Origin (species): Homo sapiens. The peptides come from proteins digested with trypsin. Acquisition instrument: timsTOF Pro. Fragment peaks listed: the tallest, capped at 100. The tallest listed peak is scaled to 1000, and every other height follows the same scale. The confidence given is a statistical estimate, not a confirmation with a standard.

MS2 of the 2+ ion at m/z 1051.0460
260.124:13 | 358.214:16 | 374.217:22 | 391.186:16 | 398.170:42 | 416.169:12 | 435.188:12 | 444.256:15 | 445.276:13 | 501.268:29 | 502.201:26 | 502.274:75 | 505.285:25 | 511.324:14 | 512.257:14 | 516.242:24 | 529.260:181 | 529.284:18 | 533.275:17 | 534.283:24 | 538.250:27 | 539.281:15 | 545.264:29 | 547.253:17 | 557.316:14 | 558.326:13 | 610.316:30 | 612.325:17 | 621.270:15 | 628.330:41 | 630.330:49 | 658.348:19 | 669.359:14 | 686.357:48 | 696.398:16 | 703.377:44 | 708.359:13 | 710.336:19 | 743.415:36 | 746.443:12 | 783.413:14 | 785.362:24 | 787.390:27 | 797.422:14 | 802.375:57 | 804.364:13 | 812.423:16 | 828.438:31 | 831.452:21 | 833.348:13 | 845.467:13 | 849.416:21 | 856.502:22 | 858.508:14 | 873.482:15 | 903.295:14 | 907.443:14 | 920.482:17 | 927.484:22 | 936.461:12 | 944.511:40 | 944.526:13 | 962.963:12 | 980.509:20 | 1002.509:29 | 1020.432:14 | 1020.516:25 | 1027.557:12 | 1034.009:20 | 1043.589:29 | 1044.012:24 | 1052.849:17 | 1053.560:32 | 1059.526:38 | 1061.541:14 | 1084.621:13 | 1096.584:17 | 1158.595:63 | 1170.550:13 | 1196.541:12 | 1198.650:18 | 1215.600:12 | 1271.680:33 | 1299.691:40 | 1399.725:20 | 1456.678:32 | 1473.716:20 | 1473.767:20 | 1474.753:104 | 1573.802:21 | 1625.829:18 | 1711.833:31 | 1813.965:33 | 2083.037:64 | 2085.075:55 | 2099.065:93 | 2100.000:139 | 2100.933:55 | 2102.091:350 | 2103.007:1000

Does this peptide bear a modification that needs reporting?
Yes (propionamide on C7).

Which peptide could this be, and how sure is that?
{"DATQLVC[+71.0371]TDLNLLQQQAR": 0.99}

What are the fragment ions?
b5 529.260, y4 502.274, b7 802.375, y5 630.330, b4-H2O 398.170, b6 628.330, y11 1299.691, y6 743.415, y15 1813.965, b6-H2O 610.316, a5 501.268, y3 374.217, y7 856.502, y12 1473.767, y10 1198.650, a3 260.124

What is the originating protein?
Ectopic P granules protein 5 homolog (EPG5, Q9HCE0), residues 1532 to 1549.

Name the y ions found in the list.
y3, y4, y5, y6, y7, y10, y11, y12 and y15.

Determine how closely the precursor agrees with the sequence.
Error in ppm: +6.7 (calculated m/z 1051.0390).

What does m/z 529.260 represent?
The annotation at m/z 529.260 is b5, which stands for the first 5 residues (DATQL), charge 1+.